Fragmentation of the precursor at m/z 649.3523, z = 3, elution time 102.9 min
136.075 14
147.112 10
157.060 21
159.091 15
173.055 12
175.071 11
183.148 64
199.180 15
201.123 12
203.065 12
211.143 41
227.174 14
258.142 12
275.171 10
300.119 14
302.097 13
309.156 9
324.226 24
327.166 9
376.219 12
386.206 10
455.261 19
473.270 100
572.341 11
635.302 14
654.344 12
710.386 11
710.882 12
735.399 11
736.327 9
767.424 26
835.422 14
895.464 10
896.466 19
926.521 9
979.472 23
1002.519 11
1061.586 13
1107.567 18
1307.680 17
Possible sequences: {"SDPILISLKDEYVPTQK": "99%"}
Modified residues: none
Calculated monoisotopic mass: 1945.0408 Da
Share of listed intensity explained: 74%
Cleavages seen: 13 of 16
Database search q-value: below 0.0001
Source protein: Coronin (MEDL_16865, A0A8S3R524)
Precursor neutral mass: 1945.035 Da
Peak labels: 136.075 = imm(Y), 147.112 = y1, 175.071 = a2, 183.148 = internal PI-CO, 199.180 = internal IL-CO, 201.123 = internal IS, 203.065 = b2, 211.143 = internal PI, 227.174 = internal IL, 258.142 = y2-NH3, 275.171 = y2, 300.119 = b3, 309.156 = internal PTQ-H2O, 324.226 = internal PIL, 327.166 = internal PTQ, 376.219 = y3, 455.261 = y4-H2O, 473.270 = y4, 572.341 = y5, 654.344 = y11 2+, 710.882 = y12 2+, 735.399 = y6, 767.424 = y13 2+, 979.472 = y8, 1107.567 = y9, 1307.680 = y11

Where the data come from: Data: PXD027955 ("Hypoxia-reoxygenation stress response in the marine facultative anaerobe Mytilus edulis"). Biological source: Mytilus edulis. Recorded for this sample: material: digestive gland mitochondria; extract: phosphoprotein enrichment; treatment: hypoxia-reoxygenation (10 min anoxia, 15 min reoxygenation). The digestion used trypsin. Measurements were performed with Q Exactive as the instrument.